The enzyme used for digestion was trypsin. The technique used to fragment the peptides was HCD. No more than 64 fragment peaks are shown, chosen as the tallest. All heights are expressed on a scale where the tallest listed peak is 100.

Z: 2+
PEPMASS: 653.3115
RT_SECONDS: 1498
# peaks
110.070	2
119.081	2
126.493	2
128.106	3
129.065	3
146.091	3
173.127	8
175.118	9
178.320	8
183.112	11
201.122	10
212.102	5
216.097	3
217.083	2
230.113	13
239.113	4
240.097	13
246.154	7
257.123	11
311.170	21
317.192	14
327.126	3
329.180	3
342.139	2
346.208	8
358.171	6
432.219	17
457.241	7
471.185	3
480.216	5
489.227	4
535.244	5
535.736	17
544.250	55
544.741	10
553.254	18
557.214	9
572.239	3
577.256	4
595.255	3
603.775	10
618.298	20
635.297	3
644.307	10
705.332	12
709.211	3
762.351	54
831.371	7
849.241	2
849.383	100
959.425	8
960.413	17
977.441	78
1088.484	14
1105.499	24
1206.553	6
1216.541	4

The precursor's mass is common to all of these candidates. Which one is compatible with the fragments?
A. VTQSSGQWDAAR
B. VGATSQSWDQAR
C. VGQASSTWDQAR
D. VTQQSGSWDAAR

D fits best. Count of matched b and y ions: 13 for A, 8 for B, 4 for C and 17 for D.

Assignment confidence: 0.99
Fragment ions: y8 (849.383); y9 (977.441); y10-H2O++ (544.250); y7 (762.351); y10 (1105.499); b3-H2O (311.170); y5 (618.298); y10++ (553.254); y9-NH3 (960.413); y4 (432.219); y3 (317.192); y10-NH3 (1088.484); internal TQ (230.113); y6 (705.332); internal QQ (257.123); b2-H2O (183.112); y10-NH3++ (544.741); b2 (201.122); y11++ (603.775); precursor-H2O++ (644.307); y1 (175.118); a2 (173.127); y9-H2O (959.425); b4 (457.241); y2 (246.154); y8-H2O (831.371); internal TQQ (358.171); y11 (1206.553); internal TQ-H2O (212.102); y9-H2O++ (480.216); y9++ (489.227); b3 (329.180); y11-NH3++ (595.255); internal QS (216.097)